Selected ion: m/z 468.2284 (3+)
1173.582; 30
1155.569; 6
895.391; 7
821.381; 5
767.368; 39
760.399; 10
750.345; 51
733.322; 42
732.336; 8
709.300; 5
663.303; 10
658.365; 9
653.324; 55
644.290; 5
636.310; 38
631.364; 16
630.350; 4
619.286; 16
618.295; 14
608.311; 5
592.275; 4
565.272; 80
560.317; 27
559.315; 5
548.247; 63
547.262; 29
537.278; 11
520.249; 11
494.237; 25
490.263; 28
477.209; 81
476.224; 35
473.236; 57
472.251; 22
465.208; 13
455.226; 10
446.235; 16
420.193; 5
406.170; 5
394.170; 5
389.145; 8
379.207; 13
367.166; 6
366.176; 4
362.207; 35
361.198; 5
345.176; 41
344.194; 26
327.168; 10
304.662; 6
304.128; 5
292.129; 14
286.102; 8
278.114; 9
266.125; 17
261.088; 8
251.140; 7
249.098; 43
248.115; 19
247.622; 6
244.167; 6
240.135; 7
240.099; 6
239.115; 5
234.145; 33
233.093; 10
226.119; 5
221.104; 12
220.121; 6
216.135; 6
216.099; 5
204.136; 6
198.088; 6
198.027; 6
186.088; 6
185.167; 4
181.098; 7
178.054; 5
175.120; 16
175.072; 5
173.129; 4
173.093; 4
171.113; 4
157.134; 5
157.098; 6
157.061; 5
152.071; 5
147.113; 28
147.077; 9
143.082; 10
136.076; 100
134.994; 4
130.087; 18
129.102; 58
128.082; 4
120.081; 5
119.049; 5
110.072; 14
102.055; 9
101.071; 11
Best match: QHLDAANYQQSK - firm
Elemental formula: C59H91N19O21
Error: -0.2 ppm
Matched intensity: 76%
Backbone bonds with an ion: 10 of 11
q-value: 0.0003
Protein match: Eukaryotic translation initiation factor 3 subunit A (RPG1, P38249)
Residues: 208-219
Labelled peaks:
136.076  immonium Y
477.209  b4-NH3
565.272  b5
548.247  b5-NH3
129.102  y1-H2O
473.236  y4-NH3
653.324  y5
750.345  b7
249.098  b2-NH3
733.322  b7-NH3
345.176  y3-NH3
767.368  y6
636.310  b6
362.207  y3
476.224  b4-H2O
234.145  y2
547.262  b5-H2O
490.263  y4
147.113  y1
344.194  y3-H2O
494.237  b4
472.251  y4-H2O
248.115  b2-H2O
130.087  y1-NH3
266.125  b2
619.286  b6-NH3
618.295  b6-H2O
110.072  immonium H
292.129  YQ internal
379.207  b3
101.071  a1
537.278  a5
143.082  AA internal
327.168  y5(2+)
455.226  y8(2+)
278.114  NY internal
732.336  b7-H2O
367.166  b7-NH3(2+)
186.088  AN internal
247.622  b4(2+)
216.135  y2-H2O
198.088  QS-H2O internal
216.099  QS internal
406.170  NYQ internal
361.198  b3-H2O
821.381  y7-NH3
173.093  y3-NH3(2+)
366.176  HLD internal

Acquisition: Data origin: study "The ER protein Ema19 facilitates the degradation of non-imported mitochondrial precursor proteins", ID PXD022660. The study's record names Chlamydomonas reinhardtii and Saccharomyces cerevisiae. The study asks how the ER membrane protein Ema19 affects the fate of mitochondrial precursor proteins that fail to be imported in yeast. Experimental condition: material: cell lysate; medium: full medium with 2% glucose; extract: GFP-Trap co-immunoprecipitation, on-bead tryptic digest. Enzyme: trypsin. Acquisition instrument: Q Exactive HF. Charge deconvolution was applied to those fragments whose charge was readable.